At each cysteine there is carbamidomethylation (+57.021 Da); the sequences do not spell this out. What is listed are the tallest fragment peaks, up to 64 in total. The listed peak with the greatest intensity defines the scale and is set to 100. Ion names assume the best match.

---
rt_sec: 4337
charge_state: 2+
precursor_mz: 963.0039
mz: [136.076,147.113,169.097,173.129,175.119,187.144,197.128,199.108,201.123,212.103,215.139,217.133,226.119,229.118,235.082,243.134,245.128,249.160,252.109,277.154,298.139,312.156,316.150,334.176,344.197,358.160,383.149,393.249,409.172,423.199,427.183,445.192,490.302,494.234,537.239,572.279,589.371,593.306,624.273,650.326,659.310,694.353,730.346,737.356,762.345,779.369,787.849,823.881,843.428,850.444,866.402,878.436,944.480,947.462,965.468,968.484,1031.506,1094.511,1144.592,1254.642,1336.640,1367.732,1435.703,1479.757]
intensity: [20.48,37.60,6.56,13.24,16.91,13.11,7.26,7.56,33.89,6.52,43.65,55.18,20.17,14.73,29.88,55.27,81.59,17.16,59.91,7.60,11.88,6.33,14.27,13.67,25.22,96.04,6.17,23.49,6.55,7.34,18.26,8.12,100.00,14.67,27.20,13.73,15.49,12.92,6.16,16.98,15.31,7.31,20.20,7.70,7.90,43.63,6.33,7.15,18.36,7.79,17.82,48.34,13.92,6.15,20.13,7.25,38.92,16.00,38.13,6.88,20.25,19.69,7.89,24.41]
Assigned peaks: 147.113 y1+ | 393.249 y3+ | 490.302 y4+ | 589.371 y5+ | 1367.732 y12+ | 243.134 b2+ | 358.160 b3+ | 1094.511 b10+ | 1336.640 b12+ | 1435.703 b13+ | 215.139 a2+ | 298.139 int(DLS-H2O) | 316.150 int(DLS) | 344.197 int(VPF) | 423.199 int(PSTH) | 445.192 int(EDLS) | 494.234 int(HNLE) | 537.239 int(PSTHN) | 650.326 int(PSTHNL)
Candidate: LEDLSPSTHNLEVPFVK
Confidence: 0.95
Mods: none; Molecular formula: C87H137N21O28; Monoisotopic mass: 1923.9942 Da; Mass error: -0.5 ppm; Explained intensity: 40%; Bond coverage: 8 of 16; Protein match: Eukaryotic translation initiation factor 5A-2 (ANB1, P19211); Position in protein: 70-86; Taxon: Saccharomyces cerevisiae; Residues the ladder does not order: L1-E2, L4-S5, P6-N10, L11-E12, F15-V16

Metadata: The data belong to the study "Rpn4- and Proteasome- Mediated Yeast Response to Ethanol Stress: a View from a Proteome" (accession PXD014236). The sample analysed here came from Saccharomyces cerevisiae. Baker's yeast strains (wild type, RPN4 deletion, and reduced-proteasome PRE1 promoter mutant) were exposed briefly to ethanol. The proteomes were compared to see how the ubiquitin-proteasome system and Rpn4 shape the ethanol stress response. Proteins were cut into peptides with trypsin. MS/MS acquired on Q Exactive HF.